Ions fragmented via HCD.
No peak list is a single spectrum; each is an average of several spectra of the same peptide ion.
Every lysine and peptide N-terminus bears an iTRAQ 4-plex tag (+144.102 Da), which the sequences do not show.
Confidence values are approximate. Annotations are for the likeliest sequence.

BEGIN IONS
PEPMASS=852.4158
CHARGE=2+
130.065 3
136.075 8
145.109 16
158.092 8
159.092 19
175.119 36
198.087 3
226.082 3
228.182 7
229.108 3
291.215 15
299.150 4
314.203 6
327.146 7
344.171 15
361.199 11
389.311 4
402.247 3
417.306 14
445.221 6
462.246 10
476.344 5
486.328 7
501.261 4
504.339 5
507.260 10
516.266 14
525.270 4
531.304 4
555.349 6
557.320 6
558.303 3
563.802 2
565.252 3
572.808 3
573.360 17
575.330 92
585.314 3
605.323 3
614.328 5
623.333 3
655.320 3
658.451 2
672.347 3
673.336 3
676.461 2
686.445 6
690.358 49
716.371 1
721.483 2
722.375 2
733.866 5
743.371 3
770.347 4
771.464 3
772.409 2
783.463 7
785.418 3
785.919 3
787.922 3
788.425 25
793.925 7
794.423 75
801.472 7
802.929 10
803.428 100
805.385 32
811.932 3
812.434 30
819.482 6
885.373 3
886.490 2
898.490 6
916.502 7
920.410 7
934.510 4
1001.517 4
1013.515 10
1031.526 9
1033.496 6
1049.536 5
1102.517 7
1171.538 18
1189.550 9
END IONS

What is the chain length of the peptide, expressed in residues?
11 residues.

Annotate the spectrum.
145.109: cleaved tag; 158.092: y1-NH3; 159.092: immonium W; 175.119: y1; 344.171: y2-NH3; 361.199: y2; 389.311: a1; 417.306: b1; 445.221: y3-NH3; 462.246: y3; 476.344: a2; 486.328: b2-H2O; 504.339: b2; 516.266: b7-H3PO4^2; 557.320: y4-H2O; 558.303: y4-NH3; 565.252: b7^2; 572.808: b8-H3PO4^2; 573.360: b3-H3PO4; 575.330: y4; 623.333: b9-H3PO4^2; 672.347: y5-H2O; 673.336: y5-NH3; 686.445: b4-H3PO4; 690.358: y5; 716.371: b10-H3PO4^2; 801.472: b5-H3PO4; 803.428: precursor-H3PO4^2; 805.385: y6; 916.502: b6-H3PO4; 920.410: y7; 1031.526: b7-H3PO4; 1033.496: y8; 1102.517: y9-H3PO4; 1189.550: y10-H3PO4

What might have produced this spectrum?
1. KSS(+79.97)IDDDLTWR 95%

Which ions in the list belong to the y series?
y1, y2, y3, y4, y5, y6, y7 and y8.